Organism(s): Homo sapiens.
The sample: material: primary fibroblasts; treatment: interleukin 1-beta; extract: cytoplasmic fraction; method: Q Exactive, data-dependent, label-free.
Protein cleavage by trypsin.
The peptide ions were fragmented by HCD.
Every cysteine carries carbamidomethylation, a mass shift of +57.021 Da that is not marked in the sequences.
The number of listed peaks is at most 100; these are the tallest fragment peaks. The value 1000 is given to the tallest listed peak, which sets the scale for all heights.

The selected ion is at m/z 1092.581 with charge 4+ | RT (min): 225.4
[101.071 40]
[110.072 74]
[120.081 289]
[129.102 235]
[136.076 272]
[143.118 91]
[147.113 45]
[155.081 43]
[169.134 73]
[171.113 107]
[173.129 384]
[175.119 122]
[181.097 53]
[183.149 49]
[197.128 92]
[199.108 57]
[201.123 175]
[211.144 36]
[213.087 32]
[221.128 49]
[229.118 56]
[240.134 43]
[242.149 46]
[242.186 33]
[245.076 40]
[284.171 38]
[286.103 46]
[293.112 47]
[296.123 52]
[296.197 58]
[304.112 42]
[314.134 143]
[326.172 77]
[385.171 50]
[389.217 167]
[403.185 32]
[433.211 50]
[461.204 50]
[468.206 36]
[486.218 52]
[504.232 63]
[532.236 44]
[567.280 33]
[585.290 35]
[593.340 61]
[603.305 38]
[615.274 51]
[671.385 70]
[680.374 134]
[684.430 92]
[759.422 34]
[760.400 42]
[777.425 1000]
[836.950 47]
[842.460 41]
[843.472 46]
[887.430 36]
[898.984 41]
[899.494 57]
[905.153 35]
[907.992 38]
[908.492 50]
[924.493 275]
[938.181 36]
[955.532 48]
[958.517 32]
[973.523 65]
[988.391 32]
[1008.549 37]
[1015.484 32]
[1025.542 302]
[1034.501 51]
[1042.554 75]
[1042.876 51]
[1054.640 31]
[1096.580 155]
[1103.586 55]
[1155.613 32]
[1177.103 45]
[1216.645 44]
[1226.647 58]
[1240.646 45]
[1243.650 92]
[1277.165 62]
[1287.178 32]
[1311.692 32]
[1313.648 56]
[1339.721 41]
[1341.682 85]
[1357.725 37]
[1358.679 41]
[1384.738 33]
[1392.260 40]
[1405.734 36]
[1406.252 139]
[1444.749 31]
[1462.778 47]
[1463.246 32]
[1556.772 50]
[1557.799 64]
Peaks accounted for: y1 (175.119), y5 (593.340), y6 (680.374), y7 (777.425), y7++ (389.217), y8 (924.493), y9 (1025.542), y10 (1096.580), y11 (1243.650), y12 (1358.679), y14 (1556.772), y22++ (1177.103), y23++ (1226.647), y24++ (1277.165), y25++ (1341.682), y26++ (1405.734), b2 (201.123), b4 (403.185), b5 (504.232), b6 (603.305), b9 (973.523), b11 (1216.645), b13 (1444.749), b15++ (843.472), b16++ (907.992), b17++ (958.517), b26++ (1406.252), b37+++ (1311.692), y7-H2O (759.422), y7-NH3 (760.400), b4-H2O (385.171), b5-H2O (486.218), b6-H2O (585.290), b16-H2O++ (898.984), b19-H2O++ (1042.554), a2 (173.129), int(PG) (155.081), int(VP-CO) (169.134), int(PT-CO) (171.113), int(PT-H2O) (181.097), int(VP) (197.128), int(PT) (199.108), int(VE) (229.118), int(KL) (242.186), int(DE) (245.076), int(SDT-H2O) (286.103), int(PTD-H2O) (296.123), int(SDT) (304.112), int(PTD) (314.134), int(TFPS) (433.211), int(PTDF) (461.204), imm. Q (101.071), imm. F (120.081), b16-H2O++ M+1 (899.494), b16++ M+1 (908.492)
Top candidate: SLSDTVEKLKDEVLKETVSQRPGATVPTDFATFPSSAFLR [good, 90%]
Theoretical neutral mass: 4366.2696 Da; Explained intensity: 69%; Bond coverage: 23 of 39; Taxon: Homo sapiens; Stretches of unproven order: S1-L2, S3-D4, E7-L9, K10-D11, E12-V13, S19-V26, P27-T28, S36-A37, F38-L39